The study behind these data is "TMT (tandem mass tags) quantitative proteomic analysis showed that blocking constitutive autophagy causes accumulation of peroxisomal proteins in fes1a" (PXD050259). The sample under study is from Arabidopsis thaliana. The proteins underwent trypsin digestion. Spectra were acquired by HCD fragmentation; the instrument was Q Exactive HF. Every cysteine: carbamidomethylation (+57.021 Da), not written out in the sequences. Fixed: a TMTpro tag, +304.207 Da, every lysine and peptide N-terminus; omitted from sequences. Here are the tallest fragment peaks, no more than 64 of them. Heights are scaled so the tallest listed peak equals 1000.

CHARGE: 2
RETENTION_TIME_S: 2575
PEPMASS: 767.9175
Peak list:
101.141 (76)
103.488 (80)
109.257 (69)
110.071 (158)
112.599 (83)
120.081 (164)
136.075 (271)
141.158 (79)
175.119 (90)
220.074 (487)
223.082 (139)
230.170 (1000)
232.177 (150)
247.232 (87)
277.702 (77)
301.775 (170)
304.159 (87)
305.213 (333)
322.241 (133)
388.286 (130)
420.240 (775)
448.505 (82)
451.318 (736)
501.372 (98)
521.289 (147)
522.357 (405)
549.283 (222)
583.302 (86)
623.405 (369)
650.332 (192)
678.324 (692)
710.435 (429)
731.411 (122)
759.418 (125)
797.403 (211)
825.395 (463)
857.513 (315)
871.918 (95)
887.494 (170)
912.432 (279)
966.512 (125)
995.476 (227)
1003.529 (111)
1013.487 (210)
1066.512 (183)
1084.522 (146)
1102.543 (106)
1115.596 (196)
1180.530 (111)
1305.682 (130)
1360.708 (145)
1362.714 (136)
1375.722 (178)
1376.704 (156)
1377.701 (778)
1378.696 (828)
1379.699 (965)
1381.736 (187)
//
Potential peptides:
1. DEEFSTAK, probability 0.99
Chemical formula: C55[13C]14H109N11[15N]4O23; Calculated mass: 1533.8172 Da; Error: +2.1 ppm; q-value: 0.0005; Stretches of unproven order: none
Labelled peaks: 451.318 (y1) | 522.357 (y2) | 623.405 (y3) | 710.435 (y4) | 857.513 (y5) | 1115.596 (y7) | 420.240 (b1) | 549.283 (b2) | 678.324 (b3) | 825.395 (b4) | 912.432 (b5) | 1013.487 (b6) | 1084.522 (b7) | 995.476 (b6-H2O) | 1066.512 (b7-H2O) | 521.289 (a2) | 650.332 (a3) | 797.403 (a4) | 120.081 (imm. F) | 305.213 (tag ion)